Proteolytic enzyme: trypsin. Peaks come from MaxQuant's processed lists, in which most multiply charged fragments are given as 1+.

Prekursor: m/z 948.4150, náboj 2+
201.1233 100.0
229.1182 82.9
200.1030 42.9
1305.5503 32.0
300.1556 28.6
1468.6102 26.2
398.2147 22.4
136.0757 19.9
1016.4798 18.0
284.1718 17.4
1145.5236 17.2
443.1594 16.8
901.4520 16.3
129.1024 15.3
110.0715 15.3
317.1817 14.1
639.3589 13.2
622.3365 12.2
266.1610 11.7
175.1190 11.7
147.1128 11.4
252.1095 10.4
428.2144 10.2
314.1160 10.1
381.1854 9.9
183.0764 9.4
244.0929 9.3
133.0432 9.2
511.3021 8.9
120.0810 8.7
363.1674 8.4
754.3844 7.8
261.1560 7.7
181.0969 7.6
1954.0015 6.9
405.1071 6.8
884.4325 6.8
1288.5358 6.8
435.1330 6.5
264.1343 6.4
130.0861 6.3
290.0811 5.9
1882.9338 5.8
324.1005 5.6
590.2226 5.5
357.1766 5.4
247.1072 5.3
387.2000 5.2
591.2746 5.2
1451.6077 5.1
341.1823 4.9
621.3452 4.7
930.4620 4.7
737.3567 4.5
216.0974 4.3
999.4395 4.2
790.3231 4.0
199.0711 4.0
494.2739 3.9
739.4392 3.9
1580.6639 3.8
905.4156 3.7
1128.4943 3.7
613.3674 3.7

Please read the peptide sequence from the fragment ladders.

For precursor m/z 948.4150 and charge 2+: neutral mass 1894.815 Da.

y-ion ladder, read starting at the C-terminus, from H2O plus a proton (19.018):
y1 147.1128: +128.0950 = K
y2 284.1718: +137.0590 = H
y3 398.2147: +114.0429 = N
y4 511.3021: +113.0874 = L/I
y5 639.3589: +128.0568 = Q
y6 754.3844: +115.0255 = D
y7 901.4520: +147.0676 = F
y8 1016.4798: +115.0278 = D
y9 1145.5236: +129.0438 = E
y10 1305.5503: +160.0267 = C(+57.02)
y11 1468.6102: +163.0599 = Y
Gap between the last y ion and the whole peptide (MH+): 427.21 = residues not identified by this step

With a proton (1.007) as the starting point, the b ladder from the N-terminus reads:
b2 229.1182: +228.1109 = a mass that would fit D + L/I, or E + V, or M + P
b3 300.1556: +71.0374 = A
b4 428.2144: +128.0588 = Q
b5 591.2746: +163.0602 = Y

Putting the steps together: <228.1109>AQYC[+57.0215]EDFDQLNHK. This is not a full sequence. L stands for leucine or isoleucine, which have the same mass.

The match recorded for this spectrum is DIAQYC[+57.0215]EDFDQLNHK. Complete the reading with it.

228.1109: DI, 228.111 by calculation
Peptide mass: 1894.816 Da (calculated).

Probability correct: 0.99
Marked peaks:
- y1, 147.11
- y2, 284.17
- y3, 398.21
- y4, 511.30
- y5, 639.36
- y6, 754.38
- y7, 901.45
- y8, 1016.48
- y9, 1145.52
- y10, 1305.55
- y11, 1468.61
- b2, 229.12
- b3, 300.16
- b4, 428.21
- b5, 591.27
- y1-H2O, 129.10
- y1-NH3, 130.09
- y2-H2O, 266.16
- y3-NH3, 381.19
- y4-NH3, 494.27
- y5-NH3, 622.34
- y6-NH3, 737.36
- y7-NH3, 884.43
- y9-NH3, 1128.49
- y10-NH3, 1288.54
- y12-NH3 2+, 790.32
- a2, 201.12
- int(AQ), 200.10
- int(DQ-CO), 216.10
- int(DQ), 244.09
- int(NH), 252.11
- int(C[+57.0215]E), 290.08
- int(YC[+57.0215]), 324.10
- int(DQL), 357.18
- int(AQY), 363.17
- int(C[+57.0215]ED), 405.11
- immonium H, 110.07
- immonium F, 120.08
- immonium C(cam), 133.04
- immonium Y, 136.08